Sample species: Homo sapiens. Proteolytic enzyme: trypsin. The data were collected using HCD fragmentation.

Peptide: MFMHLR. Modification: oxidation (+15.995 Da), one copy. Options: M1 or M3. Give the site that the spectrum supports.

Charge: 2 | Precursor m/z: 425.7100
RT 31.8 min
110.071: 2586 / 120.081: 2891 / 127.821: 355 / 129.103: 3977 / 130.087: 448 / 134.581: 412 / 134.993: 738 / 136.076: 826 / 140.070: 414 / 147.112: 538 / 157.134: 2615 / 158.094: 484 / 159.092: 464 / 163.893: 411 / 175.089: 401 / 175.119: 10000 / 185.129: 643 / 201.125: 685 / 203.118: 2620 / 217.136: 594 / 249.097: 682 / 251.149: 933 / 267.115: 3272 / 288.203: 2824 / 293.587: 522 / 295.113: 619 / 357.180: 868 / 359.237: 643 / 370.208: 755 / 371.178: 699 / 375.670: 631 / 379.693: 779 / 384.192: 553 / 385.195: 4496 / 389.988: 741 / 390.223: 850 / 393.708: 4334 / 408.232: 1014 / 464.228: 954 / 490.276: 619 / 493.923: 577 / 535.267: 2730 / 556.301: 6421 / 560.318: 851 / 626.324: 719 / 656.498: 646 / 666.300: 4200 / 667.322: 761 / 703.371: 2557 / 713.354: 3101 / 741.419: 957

Ion(s) b_2 at 295.113, y_4 at 556.301 and y_5 at 703.371: match for M1, no match for M3. The modification is assigned to M1: M(ox)FMHLR.

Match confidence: highly likely
Marked peaks: [(110.071, "Imm-H"), (120.081, "Imm-F"), (158.094, "y_1-NH3"), (175.119, "y_1"), (267.115, "a_2"), (288.203, "y_2"), (295.113, "b_2"), (393.708, "prec-CH4SO²⁺"), (408.232, "y_3-NH3"), (556.301, "y_4"), (703.371, "y_5")]